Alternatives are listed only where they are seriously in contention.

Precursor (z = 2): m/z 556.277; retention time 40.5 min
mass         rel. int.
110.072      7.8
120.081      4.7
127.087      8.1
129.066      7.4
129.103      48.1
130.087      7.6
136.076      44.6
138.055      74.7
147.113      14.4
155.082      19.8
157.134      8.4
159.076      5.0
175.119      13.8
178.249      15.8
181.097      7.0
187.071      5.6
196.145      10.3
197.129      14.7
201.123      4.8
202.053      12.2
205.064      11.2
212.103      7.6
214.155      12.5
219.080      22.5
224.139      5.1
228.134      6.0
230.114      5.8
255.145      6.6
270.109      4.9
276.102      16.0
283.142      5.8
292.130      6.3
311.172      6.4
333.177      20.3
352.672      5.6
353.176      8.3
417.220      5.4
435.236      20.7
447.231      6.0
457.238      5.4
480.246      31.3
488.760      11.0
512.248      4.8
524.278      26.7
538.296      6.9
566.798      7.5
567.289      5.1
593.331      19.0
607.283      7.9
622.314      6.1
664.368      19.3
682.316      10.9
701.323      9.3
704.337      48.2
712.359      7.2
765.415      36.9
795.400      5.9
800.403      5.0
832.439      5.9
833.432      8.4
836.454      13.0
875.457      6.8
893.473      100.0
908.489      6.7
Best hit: AM(ox)GATALFGEK
Chance of being right: 99%
Theoretical neutral mass: 1110.5379 Da
Matched intensity: 46%
Backbone bonds with an ion: 8 of 10
Order taken from the database: A1-M2, G9-E10
Labelled peaks: 120.081 = F immonium | 129.103 = y1-H2O | 130.087 = y1-NH3 | 147.113 = y1 | 155.082 = b2-CH4SO | 212.103 = b3-CH4SO | 219.080 = b2 | 230.114 = int. GAT | 276.102 = b3 | 283.142 = b4-CH4SO | 333.177 = y3 | 480.246 = y4 | 512.248 = y10-NH3^2+ | 524.278 = precursor-CH4SO^2+ | 593.331 = y5 | 664.368 = y6 | 765.415 = y7 | 836.454 = y8 | 875.457 = y9-H2O | 893.473 = y9
Probable second peptide in the scan: GM(ox)LIDATYGR/2 at m/z 556.78, with 175.119 = y1 | 205.064 = b2 | 567.289 = y5 | 682.316 = y6 | 795.400 = y7 | 908.489 = y8

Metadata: Sample: Moorella thermoacetica ATCC 39073. The sample: strain: ATCC 39073. Cleavage enzyme: trypsin. Instrument: Orbitrap Fusion Lumos; fragmentation: HCD.